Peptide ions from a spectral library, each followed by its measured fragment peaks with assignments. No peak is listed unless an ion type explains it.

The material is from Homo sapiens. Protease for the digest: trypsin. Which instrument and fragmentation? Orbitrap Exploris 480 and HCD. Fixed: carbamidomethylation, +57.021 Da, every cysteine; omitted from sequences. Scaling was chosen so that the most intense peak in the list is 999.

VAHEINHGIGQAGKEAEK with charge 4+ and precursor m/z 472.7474
171.114(307) b2
258.147(187) y2-H2O
276.156(154) y2
308.172(322) b3
347.194(238) y3
401.204(191) b7++
408.885(272) y12+++
422.215(212) y8-NH3++
429.717(453) b8++
430.221(999) y16++++
430.472(969) y16++++ M+1
437.216(224) b4
447.981(393) y17++++
448.234(437) y17++++ M+1
458.227(214) y4-H2O
459.237(559) y9++
468.493(153) parent-NH3++++
476.232(354) y4
514.772(162) b10++
544.295(468) y11++
573.293(511) y16+++
578.797(195) b11++
596.975(303) y17+++
604.331(176) y5
661.354(483) y6
664.344(331) b6
732.391(369) y7
917.470(581) y9
Assignment confidence: 99%